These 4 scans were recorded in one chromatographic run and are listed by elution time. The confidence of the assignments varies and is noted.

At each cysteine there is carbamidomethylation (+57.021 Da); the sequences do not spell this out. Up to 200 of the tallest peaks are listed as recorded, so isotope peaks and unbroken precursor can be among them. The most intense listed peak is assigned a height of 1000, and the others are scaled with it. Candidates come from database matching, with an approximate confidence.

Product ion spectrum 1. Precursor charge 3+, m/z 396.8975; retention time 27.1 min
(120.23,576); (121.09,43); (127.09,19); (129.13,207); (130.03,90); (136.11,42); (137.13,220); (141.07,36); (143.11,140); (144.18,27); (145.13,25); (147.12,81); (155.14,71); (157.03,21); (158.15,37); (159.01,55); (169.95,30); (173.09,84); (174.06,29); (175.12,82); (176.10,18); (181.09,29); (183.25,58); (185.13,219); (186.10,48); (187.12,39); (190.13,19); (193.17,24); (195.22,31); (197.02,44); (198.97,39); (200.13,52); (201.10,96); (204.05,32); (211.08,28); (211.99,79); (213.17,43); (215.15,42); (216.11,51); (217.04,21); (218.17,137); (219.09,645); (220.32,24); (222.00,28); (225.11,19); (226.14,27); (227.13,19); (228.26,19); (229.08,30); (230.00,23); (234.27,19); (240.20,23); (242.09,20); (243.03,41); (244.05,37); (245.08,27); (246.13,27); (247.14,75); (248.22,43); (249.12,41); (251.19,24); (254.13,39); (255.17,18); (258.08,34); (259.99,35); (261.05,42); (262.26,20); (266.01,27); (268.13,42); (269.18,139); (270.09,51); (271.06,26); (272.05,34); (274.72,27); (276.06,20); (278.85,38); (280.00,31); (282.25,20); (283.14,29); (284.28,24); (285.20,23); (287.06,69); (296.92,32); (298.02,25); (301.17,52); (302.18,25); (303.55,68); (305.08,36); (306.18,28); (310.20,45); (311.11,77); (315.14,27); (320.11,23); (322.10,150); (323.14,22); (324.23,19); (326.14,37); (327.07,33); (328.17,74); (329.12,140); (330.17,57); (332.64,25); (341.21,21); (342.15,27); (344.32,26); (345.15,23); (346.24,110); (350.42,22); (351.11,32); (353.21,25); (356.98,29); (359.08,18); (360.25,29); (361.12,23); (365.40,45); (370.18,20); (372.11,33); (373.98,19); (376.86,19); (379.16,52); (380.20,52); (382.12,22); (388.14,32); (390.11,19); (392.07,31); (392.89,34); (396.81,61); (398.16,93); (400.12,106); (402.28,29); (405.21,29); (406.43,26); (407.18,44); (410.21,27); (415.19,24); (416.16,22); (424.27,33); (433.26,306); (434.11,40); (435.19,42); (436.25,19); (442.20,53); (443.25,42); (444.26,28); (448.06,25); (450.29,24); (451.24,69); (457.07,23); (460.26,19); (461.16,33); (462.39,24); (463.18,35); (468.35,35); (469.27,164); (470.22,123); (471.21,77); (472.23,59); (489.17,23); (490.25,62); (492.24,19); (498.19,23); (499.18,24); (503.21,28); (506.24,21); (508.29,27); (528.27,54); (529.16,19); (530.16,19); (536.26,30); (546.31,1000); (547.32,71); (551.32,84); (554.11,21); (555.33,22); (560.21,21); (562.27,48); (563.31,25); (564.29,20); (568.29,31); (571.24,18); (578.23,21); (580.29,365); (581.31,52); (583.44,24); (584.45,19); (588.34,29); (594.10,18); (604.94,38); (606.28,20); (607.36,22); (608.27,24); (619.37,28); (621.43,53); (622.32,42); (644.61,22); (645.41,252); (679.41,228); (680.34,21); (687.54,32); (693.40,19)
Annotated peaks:
m/z 269.18: y3
m/z 469.27: y5
m/z 137.13: y1-H2O
m/z 551.32: y6-NH3
Putative peptide: LK[Label:13C(6)15N(2)]ELEVAEGGK[Label:13C(6)15N(2)] [55%]

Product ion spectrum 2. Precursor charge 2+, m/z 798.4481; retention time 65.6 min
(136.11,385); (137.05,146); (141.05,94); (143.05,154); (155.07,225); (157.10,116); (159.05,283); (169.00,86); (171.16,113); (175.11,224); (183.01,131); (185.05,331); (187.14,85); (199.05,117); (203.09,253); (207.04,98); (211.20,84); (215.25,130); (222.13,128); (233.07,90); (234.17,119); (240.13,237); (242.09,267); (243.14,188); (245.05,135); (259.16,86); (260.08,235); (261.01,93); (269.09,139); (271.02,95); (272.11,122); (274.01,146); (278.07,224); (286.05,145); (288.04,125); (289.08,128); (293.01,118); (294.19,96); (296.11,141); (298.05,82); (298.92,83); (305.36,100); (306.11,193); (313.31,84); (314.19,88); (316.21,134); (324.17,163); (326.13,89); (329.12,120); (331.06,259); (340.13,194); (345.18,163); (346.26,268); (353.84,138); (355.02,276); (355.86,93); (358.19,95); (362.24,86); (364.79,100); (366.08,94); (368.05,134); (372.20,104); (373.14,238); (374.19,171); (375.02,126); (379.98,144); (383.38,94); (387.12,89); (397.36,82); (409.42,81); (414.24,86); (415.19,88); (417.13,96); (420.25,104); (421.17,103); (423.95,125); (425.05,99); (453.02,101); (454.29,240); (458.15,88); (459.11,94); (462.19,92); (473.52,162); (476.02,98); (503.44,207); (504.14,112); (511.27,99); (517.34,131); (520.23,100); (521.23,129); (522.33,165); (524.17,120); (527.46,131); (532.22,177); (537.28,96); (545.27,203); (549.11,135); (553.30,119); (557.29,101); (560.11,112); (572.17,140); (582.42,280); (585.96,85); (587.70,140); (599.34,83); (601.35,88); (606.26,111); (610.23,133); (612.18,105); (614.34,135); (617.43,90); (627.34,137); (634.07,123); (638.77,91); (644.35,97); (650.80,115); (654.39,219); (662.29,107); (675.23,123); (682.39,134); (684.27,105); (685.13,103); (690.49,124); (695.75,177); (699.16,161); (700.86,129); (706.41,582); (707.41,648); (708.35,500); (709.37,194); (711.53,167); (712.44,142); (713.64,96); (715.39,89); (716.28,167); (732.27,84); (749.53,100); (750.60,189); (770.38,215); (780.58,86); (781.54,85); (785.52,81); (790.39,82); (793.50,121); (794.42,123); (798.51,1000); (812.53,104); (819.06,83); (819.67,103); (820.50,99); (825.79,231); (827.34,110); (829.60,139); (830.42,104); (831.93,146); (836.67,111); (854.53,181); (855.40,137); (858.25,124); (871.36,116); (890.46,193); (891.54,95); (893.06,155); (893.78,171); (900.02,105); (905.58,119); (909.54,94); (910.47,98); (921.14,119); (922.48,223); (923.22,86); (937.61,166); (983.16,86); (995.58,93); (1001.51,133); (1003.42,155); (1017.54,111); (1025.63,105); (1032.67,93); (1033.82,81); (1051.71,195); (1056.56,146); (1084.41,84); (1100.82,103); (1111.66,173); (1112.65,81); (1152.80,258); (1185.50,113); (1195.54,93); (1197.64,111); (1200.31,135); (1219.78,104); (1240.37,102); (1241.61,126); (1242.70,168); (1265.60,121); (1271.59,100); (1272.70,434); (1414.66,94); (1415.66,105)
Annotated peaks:
m/z 155.07: y1
m/z 269.09: y2
m/z 368.05: y3
m/z 582.42: y5
m/z 794.42: y7
m/z 922.48: y8
m/z 1051.71: y9
m/z 1152.80: y10
m/z 1265.60: y11
m/z 171.16: b2
m/z 331.06: b3
m/z 545.27: b5
m/z 143.05: a2
Putative peptide: VACITEQVLTLVNK[Label:13C(6)15N(2)] [90%]
Molecular formula: C63[13C]6H122N16[15N]2O22S
Calculated monoisotopic mass: 1594.8844 Da
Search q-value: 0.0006
From protein: Dolichyl-diphosphooligosaccharide--protein glycosyltransferase subunit 1 (RPN1, P04843)
Order not fixed by the main ion series: V1-A2, V8-L9, T10-L11

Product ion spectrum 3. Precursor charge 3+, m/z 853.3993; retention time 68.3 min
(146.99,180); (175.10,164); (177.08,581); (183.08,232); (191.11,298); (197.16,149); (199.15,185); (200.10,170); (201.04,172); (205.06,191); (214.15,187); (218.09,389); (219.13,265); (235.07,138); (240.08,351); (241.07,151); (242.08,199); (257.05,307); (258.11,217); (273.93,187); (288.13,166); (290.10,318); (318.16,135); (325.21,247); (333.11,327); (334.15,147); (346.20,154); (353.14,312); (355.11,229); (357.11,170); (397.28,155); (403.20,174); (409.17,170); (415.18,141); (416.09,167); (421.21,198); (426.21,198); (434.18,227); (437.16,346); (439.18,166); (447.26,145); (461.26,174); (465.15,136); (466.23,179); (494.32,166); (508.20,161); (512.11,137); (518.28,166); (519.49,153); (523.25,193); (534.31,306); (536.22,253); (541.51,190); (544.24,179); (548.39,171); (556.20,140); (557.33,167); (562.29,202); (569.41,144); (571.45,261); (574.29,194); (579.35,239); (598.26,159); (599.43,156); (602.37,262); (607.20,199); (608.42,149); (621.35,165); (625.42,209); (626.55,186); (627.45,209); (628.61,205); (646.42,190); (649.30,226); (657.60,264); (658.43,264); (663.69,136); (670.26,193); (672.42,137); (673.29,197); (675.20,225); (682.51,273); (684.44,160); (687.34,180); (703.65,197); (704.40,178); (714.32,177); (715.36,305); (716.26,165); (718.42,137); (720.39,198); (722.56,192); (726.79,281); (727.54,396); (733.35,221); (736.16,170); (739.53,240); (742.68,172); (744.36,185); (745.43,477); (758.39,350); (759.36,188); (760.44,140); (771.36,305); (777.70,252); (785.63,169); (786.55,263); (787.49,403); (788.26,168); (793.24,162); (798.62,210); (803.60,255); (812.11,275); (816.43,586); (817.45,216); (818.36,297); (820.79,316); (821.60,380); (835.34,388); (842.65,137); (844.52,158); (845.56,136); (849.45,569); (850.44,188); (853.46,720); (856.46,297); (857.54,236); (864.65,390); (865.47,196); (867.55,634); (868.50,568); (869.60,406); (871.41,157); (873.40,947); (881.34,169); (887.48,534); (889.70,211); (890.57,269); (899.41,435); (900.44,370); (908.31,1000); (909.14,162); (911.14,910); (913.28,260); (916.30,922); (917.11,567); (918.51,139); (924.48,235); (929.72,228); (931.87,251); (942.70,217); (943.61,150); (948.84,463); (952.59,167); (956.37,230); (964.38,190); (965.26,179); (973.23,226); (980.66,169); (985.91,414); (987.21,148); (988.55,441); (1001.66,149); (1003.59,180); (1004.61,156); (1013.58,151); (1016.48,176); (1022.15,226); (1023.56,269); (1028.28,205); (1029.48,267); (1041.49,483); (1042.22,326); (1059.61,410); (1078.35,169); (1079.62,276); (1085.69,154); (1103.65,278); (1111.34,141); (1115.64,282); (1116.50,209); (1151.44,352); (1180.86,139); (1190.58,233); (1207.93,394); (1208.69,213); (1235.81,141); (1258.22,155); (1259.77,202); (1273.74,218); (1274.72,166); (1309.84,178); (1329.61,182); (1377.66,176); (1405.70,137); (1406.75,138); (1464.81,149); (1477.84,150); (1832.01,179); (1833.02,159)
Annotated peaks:
m/z 397.28: y3
m/z 571.45: y5
m/z 658.43: y6
m/z 745.43: y7
m/z 816.43: y8
m/z 887.48: y9
m/z 988.55: y10
m/z 1059.61: y11
m/z 1190.58: y12
m/z 437.16: b3
m/z 536.22: b4
m/z 720.39: b6
m/z 835.34: b7
m/z 518.28: b4-H2O
Putative peptide: LCYVALDFEQEMATAASSSSLEK[Label:13C(6)15N(2)] [99%]
Molecular formula: C103[13C]6H172N24[15N]2O40S2
Calculated monoisotopic mass: 2557.1808 Da
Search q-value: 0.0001
Order not fixed by the main ion series: L1-Y3, A5-L6, F8-E11, L21-K23

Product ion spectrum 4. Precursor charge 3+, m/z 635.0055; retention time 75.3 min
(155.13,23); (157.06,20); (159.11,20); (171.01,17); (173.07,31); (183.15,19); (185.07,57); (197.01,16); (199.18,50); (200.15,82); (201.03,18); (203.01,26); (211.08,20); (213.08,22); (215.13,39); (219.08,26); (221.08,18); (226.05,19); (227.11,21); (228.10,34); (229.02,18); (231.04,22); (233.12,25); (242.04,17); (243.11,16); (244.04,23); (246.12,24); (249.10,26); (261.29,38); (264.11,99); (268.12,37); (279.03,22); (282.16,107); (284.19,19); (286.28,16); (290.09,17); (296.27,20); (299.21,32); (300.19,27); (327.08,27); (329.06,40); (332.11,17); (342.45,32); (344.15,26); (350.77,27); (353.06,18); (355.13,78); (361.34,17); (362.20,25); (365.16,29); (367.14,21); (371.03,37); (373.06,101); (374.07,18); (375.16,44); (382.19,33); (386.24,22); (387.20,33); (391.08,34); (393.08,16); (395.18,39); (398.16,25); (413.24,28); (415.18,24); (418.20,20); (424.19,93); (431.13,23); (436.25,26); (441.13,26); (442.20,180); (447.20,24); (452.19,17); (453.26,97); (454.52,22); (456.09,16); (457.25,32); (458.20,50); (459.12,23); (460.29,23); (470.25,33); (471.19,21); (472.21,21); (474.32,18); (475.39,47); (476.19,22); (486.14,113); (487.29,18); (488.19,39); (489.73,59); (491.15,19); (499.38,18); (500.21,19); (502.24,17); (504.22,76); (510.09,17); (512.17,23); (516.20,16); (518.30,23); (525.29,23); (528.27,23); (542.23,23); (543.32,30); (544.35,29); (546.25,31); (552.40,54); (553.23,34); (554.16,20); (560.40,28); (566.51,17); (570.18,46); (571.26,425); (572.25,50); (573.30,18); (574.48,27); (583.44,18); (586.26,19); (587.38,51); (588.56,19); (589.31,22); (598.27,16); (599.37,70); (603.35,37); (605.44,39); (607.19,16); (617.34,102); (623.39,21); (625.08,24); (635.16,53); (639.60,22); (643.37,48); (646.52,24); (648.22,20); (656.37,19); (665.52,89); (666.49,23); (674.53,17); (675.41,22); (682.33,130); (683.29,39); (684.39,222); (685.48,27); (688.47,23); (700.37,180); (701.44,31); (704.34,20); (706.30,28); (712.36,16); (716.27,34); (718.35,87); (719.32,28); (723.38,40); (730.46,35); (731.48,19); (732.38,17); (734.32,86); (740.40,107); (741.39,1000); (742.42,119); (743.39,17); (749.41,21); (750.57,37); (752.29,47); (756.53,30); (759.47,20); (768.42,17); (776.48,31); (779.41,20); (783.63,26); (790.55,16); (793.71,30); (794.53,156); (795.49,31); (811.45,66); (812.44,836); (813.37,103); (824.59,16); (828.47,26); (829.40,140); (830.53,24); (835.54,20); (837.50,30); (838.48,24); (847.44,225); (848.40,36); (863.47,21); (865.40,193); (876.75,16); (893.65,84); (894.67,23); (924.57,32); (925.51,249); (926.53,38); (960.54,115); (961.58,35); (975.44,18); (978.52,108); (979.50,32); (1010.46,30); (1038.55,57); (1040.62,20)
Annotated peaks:
m/z 155.13: y1
m/z 453.26: y4
m/z 552.40: y5
m/z 665.52: y6
m/z 794.53: y7
m/z 893.65: y8
m/z 1040.62: y9
m/z 228.10: b2
m/z 299.21: b3
m/z 749.41: b7
m/z 863.47: b8
m/z 1010.46: b9
m/z 282.16: b3-NH3
m/z 617.34: b6-NH3
m/z 200.15: a2
m/z 666.49: y6 13C
m/z 795.49: y7 13C
m/z 894.67: y8 13C
Putative peptide: NLATAYDNFVELVANLK[Label:13C(6)15N(2)] [90%]
Molecular formula: C80[13C]6H135N19[15N]2O27
Calculated monoisotopic mass: 1901.9978 Da
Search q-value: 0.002
From protein: Programmed cell death 6-interacting protein (PDCD6IP, Q8WUM4)
Order not fixed by the main ion series: N1-L2, T4-D7, A14-L16

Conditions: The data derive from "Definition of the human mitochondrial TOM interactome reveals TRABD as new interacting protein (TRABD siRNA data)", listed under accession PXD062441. organism=Homo sapiens. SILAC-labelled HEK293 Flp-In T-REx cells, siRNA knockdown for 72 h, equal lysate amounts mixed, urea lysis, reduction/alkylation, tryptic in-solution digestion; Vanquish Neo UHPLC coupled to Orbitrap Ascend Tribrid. Conditions of this sample: strain: HEK293 Flp-In T-REx; material: whole cell lysate; medium: SILAC DMEM high glucose with 10% dialyzed FBS; time: 72 h after siRNA transfection; silac mix: TRABD siRNA versus non-targeting siRNA. The enzyme used for digestion was trypsin. Tandem mass spectra were obtained on Orbitrap Ascend by means of HCD fragmentation. Fragment tolerance: 0.5 m/z.